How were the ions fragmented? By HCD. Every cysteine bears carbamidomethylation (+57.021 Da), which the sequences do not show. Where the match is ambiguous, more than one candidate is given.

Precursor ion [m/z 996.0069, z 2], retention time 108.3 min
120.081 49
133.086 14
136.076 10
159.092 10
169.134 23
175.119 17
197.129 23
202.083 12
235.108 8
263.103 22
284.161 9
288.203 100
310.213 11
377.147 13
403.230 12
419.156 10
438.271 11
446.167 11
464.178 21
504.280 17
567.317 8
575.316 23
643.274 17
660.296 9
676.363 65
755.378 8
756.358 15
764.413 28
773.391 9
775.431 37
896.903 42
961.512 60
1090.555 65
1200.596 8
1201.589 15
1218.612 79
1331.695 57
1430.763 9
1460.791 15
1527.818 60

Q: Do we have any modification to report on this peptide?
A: No, nothing to report.

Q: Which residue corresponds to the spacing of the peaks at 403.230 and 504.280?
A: Here the gap is 101.050, a match for threonine (T) with its residue mass of 101.048.

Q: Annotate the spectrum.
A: 288.203 (y2), 1218.612 (y10), 676.363 (y6), 1090.555 (y9), 961.512 (y8), 1527.818 (y13), 1331.695 (y11), 120.081 (imm. F), 775.431 (y7), 764.413 (y13^2+), 197.129 (int(PV)), 169.134 (int(PV-28)), 575.316 (y5), 263.103 (b2), 464.178 (b4), 504.280 (y4), 175.119 (y1), 643.274 (b6-17), 1201.589 (y10-17), 756.358 (b7-17), 377.147 (b3), 202.083 (int(NS)), 403.230 (y3), 310.213 (int(PVL)), 446.167 (b4-18), 438.271 (int(PVLQ)), 159.092 (imm. W), 1430.763 (y12), 660.296 (b6), 773.391 (b7), 284.161 (int(SPV)), 1200.596 (y10-18), 755.378 (b7-18), 567.317 (int(PVLQE)), 235.108 (a2)

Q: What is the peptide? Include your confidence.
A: FDNSPVLQEWVTATDIR, 90%

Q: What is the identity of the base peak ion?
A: Ion y2 is the peak at m/z 288.203: the last 2 residues (IR), charge 1+.

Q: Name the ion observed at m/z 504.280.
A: The ion observed at m/z 504.280 is y4. It represents the last 4 residues (TDIR), charge 1+.